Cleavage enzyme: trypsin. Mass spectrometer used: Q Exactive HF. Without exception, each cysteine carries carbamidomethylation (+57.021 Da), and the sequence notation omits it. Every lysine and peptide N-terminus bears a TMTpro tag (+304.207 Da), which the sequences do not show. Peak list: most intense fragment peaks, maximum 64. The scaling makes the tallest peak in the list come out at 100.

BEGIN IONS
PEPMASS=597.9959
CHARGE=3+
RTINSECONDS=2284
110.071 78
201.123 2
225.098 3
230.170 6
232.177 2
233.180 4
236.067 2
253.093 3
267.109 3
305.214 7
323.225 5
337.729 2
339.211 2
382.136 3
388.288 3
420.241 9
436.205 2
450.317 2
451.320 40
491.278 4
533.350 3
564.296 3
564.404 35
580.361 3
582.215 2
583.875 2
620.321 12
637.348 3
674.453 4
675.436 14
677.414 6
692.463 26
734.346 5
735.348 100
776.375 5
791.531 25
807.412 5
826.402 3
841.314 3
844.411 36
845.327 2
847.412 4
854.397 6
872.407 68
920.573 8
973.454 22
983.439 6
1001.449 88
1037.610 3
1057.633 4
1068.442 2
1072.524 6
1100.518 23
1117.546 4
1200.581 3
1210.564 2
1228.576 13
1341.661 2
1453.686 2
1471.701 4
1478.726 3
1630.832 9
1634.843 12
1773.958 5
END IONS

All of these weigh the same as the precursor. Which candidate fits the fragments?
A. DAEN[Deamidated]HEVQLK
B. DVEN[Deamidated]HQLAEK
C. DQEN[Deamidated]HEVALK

The answer is A.

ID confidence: 99%
Labelled peaks: 451.320 -> y1 +K | 564.404 -> y2 +L | 692.463 -> y3 +Q | 791.531 -> y4 +V | 920.573 -> y5 +E | 1057.633 -> y6 +H | 420.241 -> b1 +D | 491.278 -> b2 +A | 620.321 -> b3 +E | 735.348 -> b4 +N[Deamidated] | 872.407 -> b5 +H | 1001.449 -> b6 +E | 1100.518 -> b7 +V | 1228.576 -> b8 +Q | 1341.661 -> b9 +L | 674.453 -> y3-18 | 675.436 -> y3-17 | 854.397 -> b5-18 | 983.439 -> b6-18 | 1210.564 -> b8-18 | 844.411 -> a5 | 973.454 -> a6 | 1072.524 -> a7 | 1200.581 -> a8 | 225.098 -> int. N[Deamidated]H-28 | 253.093 -> int. N[Deamidated]H | 267.109 -> int. HE | 382.136 -> int. EN[Deamidated]H | 110.071 -> Imm-H | 305.214 -> whole tag